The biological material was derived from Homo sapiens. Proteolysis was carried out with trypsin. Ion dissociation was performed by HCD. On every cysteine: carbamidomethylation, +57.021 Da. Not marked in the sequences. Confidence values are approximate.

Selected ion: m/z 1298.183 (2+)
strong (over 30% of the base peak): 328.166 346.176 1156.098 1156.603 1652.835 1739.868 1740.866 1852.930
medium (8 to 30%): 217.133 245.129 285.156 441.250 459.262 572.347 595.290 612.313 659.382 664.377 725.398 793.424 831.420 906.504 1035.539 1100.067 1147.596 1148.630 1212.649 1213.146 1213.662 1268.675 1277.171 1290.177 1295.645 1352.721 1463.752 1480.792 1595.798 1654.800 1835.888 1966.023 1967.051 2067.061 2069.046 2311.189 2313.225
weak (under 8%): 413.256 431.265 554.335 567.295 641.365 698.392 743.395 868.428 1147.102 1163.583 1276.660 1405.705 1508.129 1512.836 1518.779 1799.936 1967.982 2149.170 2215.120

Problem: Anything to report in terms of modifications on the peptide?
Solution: Yes: carbamylation on the N-terminus.

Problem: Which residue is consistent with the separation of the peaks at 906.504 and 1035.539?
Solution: Spacing 129.035 -> glutamate (E), residue mass 129.043.

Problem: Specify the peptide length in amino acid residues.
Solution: Residue count: 22.

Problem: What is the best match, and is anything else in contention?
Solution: (carb)-QIPFTILSGDQGFLELENQFKK 99%

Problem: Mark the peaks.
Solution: int PF-CO = 217.133; int PF = 245.129; b2 = 285.156; int PFT-H2O = 328.166; int PFT = 346.176; int IPFT = 459.262; int PFTIL = 572.347; b5-H2O = 612.313; y5 = 664.377; b6-H2O = 725.398; b6 = 743.395; y6 = 793.424; y7 = 906.504; y8 = 1035.539; y20-H2O++ = 1147.102; y20-NH3++ = 1147.596; y9 = 1148.630; y20++ = 1156.098; y20++ M+1 = 1156.603; y21++ = 1212.649; y21++ M+1 = 1213.146; y11 = 1352.721; y12-NH3 = 1463.752; y12 = 1480.792; y13 = 1595.798; y14 = 1652.835; y15 = 1739.868; y15 M+1 = 1740.866; y16-NH3 = 1835.888; y16 = 1852.930; y17 = 1966.023; y18 = 2067.061; y20 = 2311.189

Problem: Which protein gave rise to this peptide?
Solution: E3 SUMO-protein ligase ZNF451 (ZNF451, Q9Y4E5), residues 972 to 993.

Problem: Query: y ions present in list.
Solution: y5, y6, y7, y8, y9, y11, y12, y13, y14, y15, y16, y17, y18, y20 and y21.